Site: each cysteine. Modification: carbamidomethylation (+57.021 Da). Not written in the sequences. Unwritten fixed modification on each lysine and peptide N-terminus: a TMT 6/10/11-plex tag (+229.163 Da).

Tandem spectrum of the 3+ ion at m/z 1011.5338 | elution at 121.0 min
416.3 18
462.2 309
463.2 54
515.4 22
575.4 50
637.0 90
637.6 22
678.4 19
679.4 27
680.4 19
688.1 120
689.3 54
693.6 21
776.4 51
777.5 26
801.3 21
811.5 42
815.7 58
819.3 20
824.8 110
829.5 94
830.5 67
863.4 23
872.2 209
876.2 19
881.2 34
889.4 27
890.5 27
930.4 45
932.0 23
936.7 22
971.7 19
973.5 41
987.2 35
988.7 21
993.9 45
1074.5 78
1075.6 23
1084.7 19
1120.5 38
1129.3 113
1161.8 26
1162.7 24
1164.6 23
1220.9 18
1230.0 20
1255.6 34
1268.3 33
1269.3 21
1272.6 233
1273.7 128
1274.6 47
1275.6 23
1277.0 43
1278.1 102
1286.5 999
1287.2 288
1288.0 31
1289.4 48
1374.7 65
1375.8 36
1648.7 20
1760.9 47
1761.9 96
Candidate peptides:
1. SVVNSITGSSNVGDTLPTGQLSNIPW[+3.9949]R (prob. 0.85)
Error: +0.6 ppm | Intensity explained: 61% | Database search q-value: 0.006 | Source protein: AP-3 complex subunit mu-1 (AP3M1, Q9Y2T2) | Position in protein: 142-168 | Species: Homo sapiens | Observed mass: 3031.580 Da | Order not fixed by the main ion series: S1-V2, N4-I6, G8-S10, N11-V12, D14-T15, P17-Q20, P25-R27
Interpreted peaks:
mz,ion
416.3,b2
462.2,y3
463.2,y3+i
515.4,b3
575.4,y4
637.0,y11^2
688.1,b12^2
689.3,y5
776.4,y6
777.5,y6+i
801.3,y14^2
811.5,b6-18
824.8,b15^2
829.5,b6
889.4,y7
930.4,b7
936.7,y17^2
1129.3,b21^2
1255.6,y11-17
1272.6,y11
1273.7,y11+i
1286.5,b24^2
1374.7,b12
1375.8,b12+i
1760.9,b16

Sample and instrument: The sample under study is from Homo sapiens. Proteolysis was carried out with trypsin. Fragmentation was carried out by CID, with Orbitrap Fusion Lumos as the instrument. Fragment m/z values are accurate only to about 0.5.